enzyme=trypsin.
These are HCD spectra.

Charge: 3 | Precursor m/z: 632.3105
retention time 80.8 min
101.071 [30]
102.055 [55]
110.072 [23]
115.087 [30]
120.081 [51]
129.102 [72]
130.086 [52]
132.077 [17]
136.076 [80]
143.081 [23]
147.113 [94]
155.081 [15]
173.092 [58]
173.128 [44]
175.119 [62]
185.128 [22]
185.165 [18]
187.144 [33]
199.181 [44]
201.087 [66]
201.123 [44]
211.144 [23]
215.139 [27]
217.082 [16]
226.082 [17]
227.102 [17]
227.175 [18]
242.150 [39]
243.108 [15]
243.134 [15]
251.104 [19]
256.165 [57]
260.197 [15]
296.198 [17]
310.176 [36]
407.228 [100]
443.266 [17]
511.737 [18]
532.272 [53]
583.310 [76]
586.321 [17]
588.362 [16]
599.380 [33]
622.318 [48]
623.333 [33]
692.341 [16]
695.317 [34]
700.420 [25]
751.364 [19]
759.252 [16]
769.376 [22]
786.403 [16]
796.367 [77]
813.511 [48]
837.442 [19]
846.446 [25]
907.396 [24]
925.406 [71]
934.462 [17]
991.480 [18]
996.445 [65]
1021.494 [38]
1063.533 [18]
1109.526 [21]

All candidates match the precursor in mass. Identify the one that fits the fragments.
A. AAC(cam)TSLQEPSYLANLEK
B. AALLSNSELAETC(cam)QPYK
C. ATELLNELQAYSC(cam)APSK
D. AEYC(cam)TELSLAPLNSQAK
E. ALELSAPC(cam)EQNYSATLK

The answer is B. Match counts for b and y ions: 2 for A, 11 for B, 2 for C, 2 for D and 3 for E.

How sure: high
Ion assignments: 101.071 immonium Q | 102.055 immonium E | 115.087 a2 | 129.102 y1-H2O | 130.086 y1-NH3 | 136.076 immonium Y | 143.081 b2 | 147.113 y1 | 256.165 b3 | 310.176 y2 | 407.228 y3 | 695.317 y5 | 769.376 b8-NH3 | 786.403 b8 | 796.367 y6 | 907.396 y7-H2O | 925.406 y7 | 996.445 y8 | 1109.526 y9